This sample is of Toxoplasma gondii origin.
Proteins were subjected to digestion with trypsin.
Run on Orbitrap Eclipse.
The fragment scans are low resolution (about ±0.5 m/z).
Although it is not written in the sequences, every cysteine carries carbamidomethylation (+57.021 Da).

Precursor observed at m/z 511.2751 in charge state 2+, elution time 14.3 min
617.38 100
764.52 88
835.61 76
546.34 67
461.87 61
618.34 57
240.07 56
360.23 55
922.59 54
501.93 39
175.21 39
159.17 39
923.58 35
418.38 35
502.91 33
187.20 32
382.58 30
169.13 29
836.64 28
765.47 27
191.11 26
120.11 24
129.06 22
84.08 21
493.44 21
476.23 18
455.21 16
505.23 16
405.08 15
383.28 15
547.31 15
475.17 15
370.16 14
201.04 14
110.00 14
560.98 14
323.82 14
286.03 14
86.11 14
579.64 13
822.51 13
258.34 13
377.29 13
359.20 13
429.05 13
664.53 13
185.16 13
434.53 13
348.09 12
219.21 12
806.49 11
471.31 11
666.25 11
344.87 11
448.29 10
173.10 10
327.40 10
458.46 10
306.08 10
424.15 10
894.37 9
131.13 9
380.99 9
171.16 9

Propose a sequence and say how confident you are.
{"VSAFAADGKR": "almost certain, 99%"}

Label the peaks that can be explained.
120.11: Imm-F
159.17: a2
169.13: b2-H2O
175.21: y1
187.20: b2
258.34: b3
360.23: y3
377.29: a4
418.38: y8^2
448.29: a5
461.87: y9^2
476.23: b5
546.34: y5
617.38: y6
764.52: y7
765.47: y7 isotope
835.61: y8
836.64: y8 isotope
922.59: y9
923.58: y9 isotope

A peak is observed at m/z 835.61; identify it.
m/z 835.61 represents y8, namely the last 8 residues (AFAADGKR), charge 1+.